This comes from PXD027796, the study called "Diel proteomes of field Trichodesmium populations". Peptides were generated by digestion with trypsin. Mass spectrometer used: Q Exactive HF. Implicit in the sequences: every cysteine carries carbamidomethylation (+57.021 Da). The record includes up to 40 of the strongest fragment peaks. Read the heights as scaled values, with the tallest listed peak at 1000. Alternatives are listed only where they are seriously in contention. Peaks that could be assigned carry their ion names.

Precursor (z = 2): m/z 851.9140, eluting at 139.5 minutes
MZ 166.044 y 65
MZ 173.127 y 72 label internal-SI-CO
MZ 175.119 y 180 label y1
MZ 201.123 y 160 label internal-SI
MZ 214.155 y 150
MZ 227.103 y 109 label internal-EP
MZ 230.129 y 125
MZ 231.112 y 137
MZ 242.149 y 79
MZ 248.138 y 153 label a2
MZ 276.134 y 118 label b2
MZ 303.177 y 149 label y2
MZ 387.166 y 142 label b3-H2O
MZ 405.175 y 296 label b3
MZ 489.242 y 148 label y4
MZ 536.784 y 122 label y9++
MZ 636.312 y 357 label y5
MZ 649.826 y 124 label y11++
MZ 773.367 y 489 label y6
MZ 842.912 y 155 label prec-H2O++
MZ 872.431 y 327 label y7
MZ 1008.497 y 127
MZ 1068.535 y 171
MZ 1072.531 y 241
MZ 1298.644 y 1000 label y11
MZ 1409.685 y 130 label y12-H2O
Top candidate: QFEPESIVHFGEQR (confident, 99%)
Theoretical neutral mass: 1701.8111 Da; Error: +1.4 ppm; Share of listed intensity explained: 79%; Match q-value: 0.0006; Precursor neutral mass: 1701.813 Da